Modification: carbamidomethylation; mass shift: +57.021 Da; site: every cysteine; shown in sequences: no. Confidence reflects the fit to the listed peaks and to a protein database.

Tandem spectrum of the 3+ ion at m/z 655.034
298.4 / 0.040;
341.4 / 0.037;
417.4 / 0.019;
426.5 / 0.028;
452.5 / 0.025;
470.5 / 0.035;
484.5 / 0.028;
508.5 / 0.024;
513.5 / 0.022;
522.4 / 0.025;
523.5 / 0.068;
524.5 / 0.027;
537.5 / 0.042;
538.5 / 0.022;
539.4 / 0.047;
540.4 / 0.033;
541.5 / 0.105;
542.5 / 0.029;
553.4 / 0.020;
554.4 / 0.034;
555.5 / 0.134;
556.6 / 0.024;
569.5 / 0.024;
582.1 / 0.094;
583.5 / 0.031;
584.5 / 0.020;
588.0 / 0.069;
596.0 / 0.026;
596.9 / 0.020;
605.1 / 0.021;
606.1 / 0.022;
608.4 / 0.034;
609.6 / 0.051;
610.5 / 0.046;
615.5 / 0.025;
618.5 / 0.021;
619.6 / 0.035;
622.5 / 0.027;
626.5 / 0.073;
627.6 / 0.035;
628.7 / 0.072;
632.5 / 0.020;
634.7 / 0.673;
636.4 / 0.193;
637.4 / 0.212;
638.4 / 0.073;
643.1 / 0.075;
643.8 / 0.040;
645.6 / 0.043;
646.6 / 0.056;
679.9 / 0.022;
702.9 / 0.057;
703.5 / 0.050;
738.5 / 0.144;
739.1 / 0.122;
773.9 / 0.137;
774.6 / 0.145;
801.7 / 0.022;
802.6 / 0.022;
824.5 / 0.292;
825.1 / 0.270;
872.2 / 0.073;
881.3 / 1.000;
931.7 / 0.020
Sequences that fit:
- TTLTAAITMTLAAAGGSVGKK, near certain, 99%
Formula: C84H151N23O28S
Monoisotopic mass: 1962.0820 Da
Explained intensity: 40%
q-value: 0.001
Protein: Elongation factor Tu, chloroplastic (tufA, P17746)
Organism: Chlamydomonas reinhardtii
Fragment assignments:
632.5,y7
703.5,y8
774.6,y9
738.5,y16^2
773.9,y17^2
824.5,y18^2
881.3,y19^2
417.4,b4
637.4,y14-H2O^2
541.5,b6-H2O
542.5,b6-H2O M+1

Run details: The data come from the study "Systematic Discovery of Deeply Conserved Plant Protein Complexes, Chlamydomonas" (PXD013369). The sample was sourced from Chlamydomonas reinhardtii. Sample details: run type: fraction series; material: whole cells; fraction: 50. Enzymatic digestion was performed using trypsin. Fragmentation was carried out by CID. Low-resolution MS/MS; allow 0.5 m/z on fragment masses.